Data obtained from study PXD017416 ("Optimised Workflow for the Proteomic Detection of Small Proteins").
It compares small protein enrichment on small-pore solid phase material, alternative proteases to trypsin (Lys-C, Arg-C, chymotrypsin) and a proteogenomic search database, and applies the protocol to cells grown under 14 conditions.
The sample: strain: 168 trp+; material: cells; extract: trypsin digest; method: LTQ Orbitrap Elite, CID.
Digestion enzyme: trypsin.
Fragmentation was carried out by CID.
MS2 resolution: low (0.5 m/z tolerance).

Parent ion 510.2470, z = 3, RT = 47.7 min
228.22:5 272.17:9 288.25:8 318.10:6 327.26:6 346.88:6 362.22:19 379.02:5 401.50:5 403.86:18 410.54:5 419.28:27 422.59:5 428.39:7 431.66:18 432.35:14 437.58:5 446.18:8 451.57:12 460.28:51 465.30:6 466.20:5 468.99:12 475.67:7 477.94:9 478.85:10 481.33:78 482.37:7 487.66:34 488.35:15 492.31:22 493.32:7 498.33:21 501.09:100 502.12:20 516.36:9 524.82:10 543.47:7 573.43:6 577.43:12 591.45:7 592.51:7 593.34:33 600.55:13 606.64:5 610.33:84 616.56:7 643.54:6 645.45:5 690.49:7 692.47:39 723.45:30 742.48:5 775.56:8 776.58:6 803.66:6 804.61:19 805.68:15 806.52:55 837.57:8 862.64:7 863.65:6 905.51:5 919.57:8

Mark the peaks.
mz,ion
610.33,y5
481.33,y4
806.52,b7
460.28,b8++ or b4-H2O
593.34,b5
723.45,y6
419.28,y7++
362.22,y6++
403.86,b7++
468.99,y8++
524.82,b9++
837.57,y7
919.57,b8
482.37,y4 M+1
346.88,b6++

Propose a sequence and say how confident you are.
KYDADVNLEYNGK, 99%

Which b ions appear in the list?
b5, b6, b7, b8 and b9.

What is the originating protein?
Phosphocarrier protein HPr (ptsH, P08877), residues 28 to 40.